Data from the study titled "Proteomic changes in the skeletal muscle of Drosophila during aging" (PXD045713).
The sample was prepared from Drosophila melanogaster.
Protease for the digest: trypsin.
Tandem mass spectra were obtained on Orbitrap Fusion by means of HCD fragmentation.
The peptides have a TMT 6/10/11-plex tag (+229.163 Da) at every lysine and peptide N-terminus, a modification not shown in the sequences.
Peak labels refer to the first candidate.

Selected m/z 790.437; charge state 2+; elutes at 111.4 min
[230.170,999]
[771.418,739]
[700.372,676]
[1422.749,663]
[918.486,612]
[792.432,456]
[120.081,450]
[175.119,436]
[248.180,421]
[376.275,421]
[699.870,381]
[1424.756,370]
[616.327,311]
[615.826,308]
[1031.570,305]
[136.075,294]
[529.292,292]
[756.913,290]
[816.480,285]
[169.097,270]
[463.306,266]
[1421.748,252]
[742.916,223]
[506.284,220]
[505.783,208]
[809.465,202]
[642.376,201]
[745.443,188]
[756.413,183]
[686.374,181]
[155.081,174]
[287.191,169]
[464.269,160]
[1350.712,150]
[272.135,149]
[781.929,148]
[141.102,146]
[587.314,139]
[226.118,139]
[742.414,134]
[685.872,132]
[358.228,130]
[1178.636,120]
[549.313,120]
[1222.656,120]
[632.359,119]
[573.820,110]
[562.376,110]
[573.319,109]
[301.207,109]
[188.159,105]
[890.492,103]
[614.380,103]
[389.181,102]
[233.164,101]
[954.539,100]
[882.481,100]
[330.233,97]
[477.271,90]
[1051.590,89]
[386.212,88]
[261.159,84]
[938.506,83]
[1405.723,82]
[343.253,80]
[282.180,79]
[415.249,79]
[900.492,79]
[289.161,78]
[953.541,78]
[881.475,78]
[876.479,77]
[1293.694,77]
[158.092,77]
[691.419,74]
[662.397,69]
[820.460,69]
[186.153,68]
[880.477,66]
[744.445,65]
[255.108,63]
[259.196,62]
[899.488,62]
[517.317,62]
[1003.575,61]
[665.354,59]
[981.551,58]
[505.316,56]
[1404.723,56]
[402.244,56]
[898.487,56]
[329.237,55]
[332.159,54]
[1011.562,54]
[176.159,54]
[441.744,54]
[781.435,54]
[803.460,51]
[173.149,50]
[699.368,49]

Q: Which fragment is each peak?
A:
175.119	y1+
289.161	y2+
402.244	y3+
549.313	y4+
662.397	y5+
809.465	y6+
938.506	y7+
1051.590	y8+
1222.656	y10+
1293.694	y11+
287.191	b1+
358.228	b2+
415.249	b3+
529.292	b4+
642.376	b5+
771.418	b6+
918.486	b7+
1031.570	b8+
1178.636	b9+
158.092	y1-NH3+
272.135	y2-NH3+
792.432	y6-NH3+
259.196	a1+
330.233	a2+
614.380	a5+
890.492	a7+
1003.575	a8+
781.435	parent-H2O++
781.929	parent-NH3++
120.081	immonium F
230.170	tag ion

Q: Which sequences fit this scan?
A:
* GAGNLEFIFLNR	90%

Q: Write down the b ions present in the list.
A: b1, b2, b3, b4, b5, b6, b7, b8 and b9.